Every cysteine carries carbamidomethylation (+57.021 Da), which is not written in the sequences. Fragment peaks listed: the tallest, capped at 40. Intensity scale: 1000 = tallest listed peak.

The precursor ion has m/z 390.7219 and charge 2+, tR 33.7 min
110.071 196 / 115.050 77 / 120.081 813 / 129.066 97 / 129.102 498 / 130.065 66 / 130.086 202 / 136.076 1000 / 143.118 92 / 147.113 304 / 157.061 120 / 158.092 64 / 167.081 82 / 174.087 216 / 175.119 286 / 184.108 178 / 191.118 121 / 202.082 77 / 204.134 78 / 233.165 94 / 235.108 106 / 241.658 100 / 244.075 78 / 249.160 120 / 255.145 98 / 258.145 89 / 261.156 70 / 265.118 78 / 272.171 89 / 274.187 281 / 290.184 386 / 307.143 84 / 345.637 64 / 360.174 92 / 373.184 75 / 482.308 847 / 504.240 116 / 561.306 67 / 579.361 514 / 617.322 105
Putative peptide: NSPPLPR (85%)
Theoretical neutral mass: 779.4290 Da | Precursor mass error: +0.3 ppm | Explained intensity: 33% | Backbone bonds with an ion: 4 of 6 | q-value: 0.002 | Source protein: Sodium/calcium exchanger 1 (SLC8A3, E1BM32) | Residues: 504-510 | Precursor neutral mass: 779.429 Da | Order taken from the database: N1-S2, P4-L5
Ion assignments: y4 = 482.31; y5 = 579.36; y5²⁺ = 290.18; y1 = 175.12; a2 = 174.09; y4²⁺ = 241.66; y2-NH3 = 255.15; y2 = 272.17; b2 = 202.08; y1-NH3 = 158.09

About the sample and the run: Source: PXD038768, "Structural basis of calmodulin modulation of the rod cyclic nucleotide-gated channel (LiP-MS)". This one is from Bos taurus. Rod outer segments in LiP buffer, calmodulin titration, 5 min proteinase K or water, boiled, deoxycholate, TCEP/iodoacetamide, trypsin/Lys-C, C18 cleanup; Easy-nLC 1200 C18 120 min gradient, Orbitrap Exploris 480, 41-window DIA; pooled DDA for library. Conditions of this sample: material: rod outer segment membranes. The digest was prepared with trypsin. The fragmentation method was HCD, and the measurements were made on Orbitrap Exploris 480.